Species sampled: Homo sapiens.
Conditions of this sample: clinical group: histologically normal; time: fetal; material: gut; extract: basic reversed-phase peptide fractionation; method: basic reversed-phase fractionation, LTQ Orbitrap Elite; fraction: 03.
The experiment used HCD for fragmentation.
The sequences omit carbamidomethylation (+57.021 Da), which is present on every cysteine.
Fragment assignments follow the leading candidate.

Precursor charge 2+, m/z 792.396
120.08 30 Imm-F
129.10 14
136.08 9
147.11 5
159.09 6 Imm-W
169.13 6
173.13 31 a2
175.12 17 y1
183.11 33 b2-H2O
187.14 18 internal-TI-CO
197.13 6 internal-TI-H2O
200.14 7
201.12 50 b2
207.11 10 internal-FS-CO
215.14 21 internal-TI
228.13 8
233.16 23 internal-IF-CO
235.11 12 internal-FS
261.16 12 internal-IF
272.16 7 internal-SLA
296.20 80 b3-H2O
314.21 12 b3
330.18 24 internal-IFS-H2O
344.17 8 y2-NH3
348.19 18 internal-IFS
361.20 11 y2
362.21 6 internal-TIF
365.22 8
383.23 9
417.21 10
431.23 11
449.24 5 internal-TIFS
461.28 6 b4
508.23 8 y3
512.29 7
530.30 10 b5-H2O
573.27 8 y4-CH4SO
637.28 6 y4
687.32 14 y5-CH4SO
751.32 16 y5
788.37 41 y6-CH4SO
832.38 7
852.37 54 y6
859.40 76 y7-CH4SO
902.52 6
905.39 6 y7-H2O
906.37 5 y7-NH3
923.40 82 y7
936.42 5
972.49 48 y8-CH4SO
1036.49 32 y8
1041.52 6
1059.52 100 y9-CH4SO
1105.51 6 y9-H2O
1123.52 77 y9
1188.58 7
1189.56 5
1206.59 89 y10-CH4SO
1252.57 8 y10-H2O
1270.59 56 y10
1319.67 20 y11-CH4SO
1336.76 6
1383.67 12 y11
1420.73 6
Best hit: VTIFSLATNEM(+15.99)WR
Match probability: 99%
Runners-up: -
Formula: C71H110N18O21S
Calculated mass: 1582.7814 Da
From protein: Single-stranded DNA-binding protein, mitochondrial (SSBP1, Q04837)
Residues: 54-66
Species: Homo sapiens
Measured neutral mass: 1582.777 Da